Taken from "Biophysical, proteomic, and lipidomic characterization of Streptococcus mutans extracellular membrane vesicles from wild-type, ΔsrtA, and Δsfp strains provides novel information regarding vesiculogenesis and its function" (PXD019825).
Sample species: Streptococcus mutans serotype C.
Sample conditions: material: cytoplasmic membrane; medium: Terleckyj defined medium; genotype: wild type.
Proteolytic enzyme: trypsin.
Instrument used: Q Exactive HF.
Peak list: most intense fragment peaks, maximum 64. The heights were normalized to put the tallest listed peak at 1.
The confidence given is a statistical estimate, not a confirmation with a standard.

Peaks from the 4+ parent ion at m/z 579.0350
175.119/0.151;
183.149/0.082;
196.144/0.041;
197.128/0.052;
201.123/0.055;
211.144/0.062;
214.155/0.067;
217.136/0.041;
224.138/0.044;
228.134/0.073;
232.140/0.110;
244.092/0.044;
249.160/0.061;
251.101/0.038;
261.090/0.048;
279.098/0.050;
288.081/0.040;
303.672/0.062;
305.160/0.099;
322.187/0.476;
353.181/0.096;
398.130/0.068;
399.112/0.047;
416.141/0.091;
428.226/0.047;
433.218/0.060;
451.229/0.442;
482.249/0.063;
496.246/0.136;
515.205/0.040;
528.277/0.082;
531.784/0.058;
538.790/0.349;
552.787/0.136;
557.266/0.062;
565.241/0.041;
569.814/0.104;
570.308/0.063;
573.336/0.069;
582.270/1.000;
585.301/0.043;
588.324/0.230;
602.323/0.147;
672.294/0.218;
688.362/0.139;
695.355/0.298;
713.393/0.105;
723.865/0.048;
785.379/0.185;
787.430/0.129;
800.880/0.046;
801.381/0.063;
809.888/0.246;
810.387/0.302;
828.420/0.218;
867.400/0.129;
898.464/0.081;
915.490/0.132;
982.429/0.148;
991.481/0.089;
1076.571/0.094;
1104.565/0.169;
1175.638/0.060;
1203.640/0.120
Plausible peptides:
1. LREEGKDYIVQDGDIMEFR | high
Modified residues: none
Molecular formula: C100H157N27O34S
Bond coverage: 15 of 18
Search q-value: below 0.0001
Protein match: Ribosome-binding ATPase YchF (ychF, A0AAX1K1Y5)
Organism: Streptococcus mutans
Neutral mass: 2312.111 Da
Peak assignments: y1 (175.119), y2 (322.187), y3 (451.229), y4 (582.270), y5 (695.355), y6 (810.387), y7 (867.400), y8 (982.429), b4 (528.277), b5 (585.301), b6 (713.393), b7 (828.420), b8 (991.481), b8²⁺ (496.246), b9 (1104.565), b9²⁺ (552.787), b10 (1203.640), b10²⁺ (602.323), b12²⁺ (723.865), b14²⁺ (809.888), y2-NH3 (305.160), y3-H2O (433.218), y4-NH3 (565.241), b14-NH3²⁺ (801.381), a9 (1076.571), a10 (1175.638), internal-VQ (228.134), internal-QD (244.092), internal-DY-CO (251.101), internal-ME (261.090), internal-DY (279.098), internal-DGD (288.081), internal-QDGD (416.141)
Looks chimeric with: LPIGYTKPDSPTFIIDESGHK, 4+, precursor 579.55. Ions: b2 (211.144), y4 (428.226), y5 (557.266), y6 (672.294), y7 (785.379), y8 (898.464)